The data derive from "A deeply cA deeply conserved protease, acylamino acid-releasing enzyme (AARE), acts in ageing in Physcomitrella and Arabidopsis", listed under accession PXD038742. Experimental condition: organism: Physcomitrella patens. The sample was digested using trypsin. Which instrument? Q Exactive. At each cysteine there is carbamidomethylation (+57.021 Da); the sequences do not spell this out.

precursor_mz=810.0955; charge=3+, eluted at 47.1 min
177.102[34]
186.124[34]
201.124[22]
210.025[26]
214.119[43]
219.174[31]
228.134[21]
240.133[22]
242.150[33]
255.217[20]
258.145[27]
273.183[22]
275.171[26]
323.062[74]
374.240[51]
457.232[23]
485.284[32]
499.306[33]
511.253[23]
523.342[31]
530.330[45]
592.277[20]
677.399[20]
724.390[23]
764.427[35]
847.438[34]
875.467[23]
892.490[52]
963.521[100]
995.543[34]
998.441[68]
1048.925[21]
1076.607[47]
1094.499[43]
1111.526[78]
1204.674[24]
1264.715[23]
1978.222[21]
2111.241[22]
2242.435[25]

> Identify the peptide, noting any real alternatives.
NVGPEVAESDLLQLAQSFGVVQK, firm

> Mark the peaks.
y9	963.521
b11	1111.526
b10	998.441
y8	892.490
y3	374.240
y10	1076.607
y5	530.330
b2	214.119
b11-17	1094.499
y7	764.427
a2	186.124
int(LQ)	242.150
y2-17	258.145
y2	275.171
y11	1204.674
y8-17	875.467
int(VQ)	228.134
y6	677.399

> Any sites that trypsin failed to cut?
None were missed.